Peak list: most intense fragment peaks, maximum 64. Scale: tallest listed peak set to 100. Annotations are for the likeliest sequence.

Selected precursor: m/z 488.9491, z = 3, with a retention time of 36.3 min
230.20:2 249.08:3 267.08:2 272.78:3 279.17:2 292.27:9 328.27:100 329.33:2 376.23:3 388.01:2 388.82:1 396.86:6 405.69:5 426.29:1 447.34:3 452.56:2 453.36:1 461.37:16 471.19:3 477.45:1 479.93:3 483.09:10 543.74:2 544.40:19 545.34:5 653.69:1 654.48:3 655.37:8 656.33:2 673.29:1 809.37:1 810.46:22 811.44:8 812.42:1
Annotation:
* 328.27 = b4++
* 810.46 = y5
* 544.40 = y3
* 461.37 = b6++
* 483.09 = parent-H2O+++
* 655.37 = b4
* 811.44 = y5 iso1
* 405.69 = y5++
* 447.34 = y2
* 272.78 = y3++
* 376.23 = y1
* 656.33 = b4 iso1
Top hit: [TMT6plex]-RGPDHQ[Deamidated]PAK[TMT6plex] [near certain]
Modified residues: a TMT 6/10/11-plex tag on the N-terminus, deamidation on Q6 and a TMT 6/10/11-plex tag on K9
Precursor error: +0.3 ppm
Explained intensity: 78%
Bonds covered: 4 of 8
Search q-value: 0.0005
Protein match: Zinc finger CCCH-type antiviral protein 1 (ZC3HAV1, Q7Z2W4)
Location: 696-704
Organism: Homo sapiens
Order not fixed by the main ion series: R1-D4, H5-Q6

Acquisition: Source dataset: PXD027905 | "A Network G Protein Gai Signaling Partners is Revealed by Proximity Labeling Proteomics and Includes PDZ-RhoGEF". The sample is from Homo sapiens. Cleavage enzyme: trypsin. Setup: Orbitrap Fusion, CID. MS2 resolution: low (0.5 m/z tolerance).